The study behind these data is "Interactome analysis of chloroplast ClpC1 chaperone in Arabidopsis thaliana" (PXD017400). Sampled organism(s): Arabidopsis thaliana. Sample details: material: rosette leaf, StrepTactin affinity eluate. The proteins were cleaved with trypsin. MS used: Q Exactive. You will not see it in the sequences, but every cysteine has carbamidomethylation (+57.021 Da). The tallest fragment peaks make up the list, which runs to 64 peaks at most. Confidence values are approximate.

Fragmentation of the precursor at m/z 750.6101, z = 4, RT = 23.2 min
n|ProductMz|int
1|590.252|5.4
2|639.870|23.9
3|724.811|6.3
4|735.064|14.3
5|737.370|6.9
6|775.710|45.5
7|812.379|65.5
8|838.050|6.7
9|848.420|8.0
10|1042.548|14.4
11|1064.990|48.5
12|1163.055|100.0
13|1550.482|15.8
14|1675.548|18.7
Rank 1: SSSVSVQPVSEDAKEDYQSKDVSGDSIR - 0.60
Fragment ions:
1163.06	y21++
1064.99	y19++
775.71	y21+++
848.42	y8